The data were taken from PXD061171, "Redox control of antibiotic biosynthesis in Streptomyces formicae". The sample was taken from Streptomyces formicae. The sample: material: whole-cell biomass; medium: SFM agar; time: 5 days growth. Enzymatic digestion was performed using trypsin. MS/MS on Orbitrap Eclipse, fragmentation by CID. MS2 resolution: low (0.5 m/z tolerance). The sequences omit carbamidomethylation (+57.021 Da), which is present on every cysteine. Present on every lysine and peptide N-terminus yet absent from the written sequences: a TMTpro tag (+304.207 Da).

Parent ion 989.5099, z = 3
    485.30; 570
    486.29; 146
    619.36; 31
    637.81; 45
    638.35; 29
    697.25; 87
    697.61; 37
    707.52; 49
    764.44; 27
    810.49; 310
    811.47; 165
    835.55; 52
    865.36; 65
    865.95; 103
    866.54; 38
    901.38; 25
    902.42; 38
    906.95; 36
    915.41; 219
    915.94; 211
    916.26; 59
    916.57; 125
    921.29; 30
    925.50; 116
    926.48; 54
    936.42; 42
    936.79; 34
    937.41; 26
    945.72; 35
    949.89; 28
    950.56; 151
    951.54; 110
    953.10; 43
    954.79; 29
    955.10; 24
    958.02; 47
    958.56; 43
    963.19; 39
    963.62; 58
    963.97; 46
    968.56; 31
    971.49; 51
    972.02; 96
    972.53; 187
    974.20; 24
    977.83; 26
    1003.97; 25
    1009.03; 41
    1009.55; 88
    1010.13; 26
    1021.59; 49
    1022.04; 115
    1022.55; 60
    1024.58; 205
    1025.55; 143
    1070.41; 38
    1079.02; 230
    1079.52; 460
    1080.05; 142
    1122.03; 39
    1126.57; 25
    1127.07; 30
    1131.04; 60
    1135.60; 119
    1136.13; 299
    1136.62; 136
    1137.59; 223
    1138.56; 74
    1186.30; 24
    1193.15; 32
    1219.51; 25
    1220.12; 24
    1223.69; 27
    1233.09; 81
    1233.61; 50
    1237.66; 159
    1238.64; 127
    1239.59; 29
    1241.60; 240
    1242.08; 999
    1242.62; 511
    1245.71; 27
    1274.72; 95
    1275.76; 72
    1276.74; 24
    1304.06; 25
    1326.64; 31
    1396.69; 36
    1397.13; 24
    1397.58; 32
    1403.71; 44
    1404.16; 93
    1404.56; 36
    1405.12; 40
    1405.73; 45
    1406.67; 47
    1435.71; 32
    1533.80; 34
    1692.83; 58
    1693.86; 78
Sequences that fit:
1) GPTFGADGETPTGSLHIVDLPDPAAAR | 0.99
Calculated mass: 2965.5106 Da
Precursor mass error: -0.9 ppm
Matched intensity: 53%
Bond coverage: 14 of 26
Protein: YCII-related domain-containing protein (KY5_0721c, A0A291Q1Z3)
Residues: 39-65
Taxon: Streptomyces formicae
Residues the ladder does not order: G1-F4, G8-E9, P11-T12, G13-L15, P21-D22, P23-R27
Labelled peaks: 485.30 = y5+, 486.29 = y5+ iso1, 697.25 = y7+, 707.52 = b4+, 764.44 = b5+, 810.49 = y8+, 811.47 = y8+ iso1, 835.55 = b6+, 865.95 = y17++, 915.41 = b16++, 925.50 = y9+, 926.48 = y9+ iso1, 950.56 = b7+, 951.54 = b7+ iso1, 1009.03 = y20++, 1021.59 = b18++, 1024.58 = y10+, 1025.55 = y10+ iso1, 1079.52 = b19++, 1135.60 = b20++, 1136.62 = b9+, 1137.59 = y11+, 1138.56 = y11+ iso1, 1237.66 = b10+, 1238.64 = b10+ iso1, 1242.08 = b22++, 1274.72 = y12+, 1275.76 = y12+ iso1, 1435.71 = b12+, 1692.83 = b15+